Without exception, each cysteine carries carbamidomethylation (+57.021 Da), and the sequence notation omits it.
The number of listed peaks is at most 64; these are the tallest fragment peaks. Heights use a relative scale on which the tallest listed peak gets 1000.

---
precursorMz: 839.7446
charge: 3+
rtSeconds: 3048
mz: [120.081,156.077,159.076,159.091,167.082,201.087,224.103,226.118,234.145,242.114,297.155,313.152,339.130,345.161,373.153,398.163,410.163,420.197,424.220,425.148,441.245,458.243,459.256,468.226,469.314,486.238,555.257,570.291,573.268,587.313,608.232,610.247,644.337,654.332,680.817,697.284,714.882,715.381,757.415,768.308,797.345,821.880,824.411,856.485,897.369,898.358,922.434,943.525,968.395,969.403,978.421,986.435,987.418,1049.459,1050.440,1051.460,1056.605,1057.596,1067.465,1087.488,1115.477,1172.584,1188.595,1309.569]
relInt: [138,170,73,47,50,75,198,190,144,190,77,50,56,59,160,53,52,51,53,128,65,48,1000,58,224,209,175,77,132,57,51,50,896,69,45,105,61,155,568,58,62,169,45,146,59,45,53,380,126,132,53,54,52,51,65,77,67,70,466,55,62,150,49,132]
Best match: (+43.01)-EAMQEASEAVPSGMLSVLGQPQSK
Confidence: fairly confident
Other candidates: none found
Mods: carbamylation on the N-terminus
Calculated monoisotopic mass: 2516.1887 Da
Precursor mass error: +9.2 ppm
Explained intensity: 50%
Protein's organism: Homo sapiens
Order taken from the database: E1-V10, P11-M14, P21-Q22, S23-K24
Fragment annotation: [(224.103, "internal PSG-H2O"), (234.145, "y2"), (242.114, "internal PSG"), (313.152, "internal PQS"), (373.153, "internal PSGM"), (441.245, "y4-H2O"), (459.256, "y4"), (486.238, "internal PSGML"), (570.291, "y5-NH3"), (573.268, "internal PSGMLS"), (587.313, "y5"), (644.337, "y6"), (714.882, "y14++"), (757.415, "y7"), (856.485, "y8"), (943.525, "y9"), (1056.605, "y10")]

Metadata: organism=Homo sapiens. Frag. method: HCD.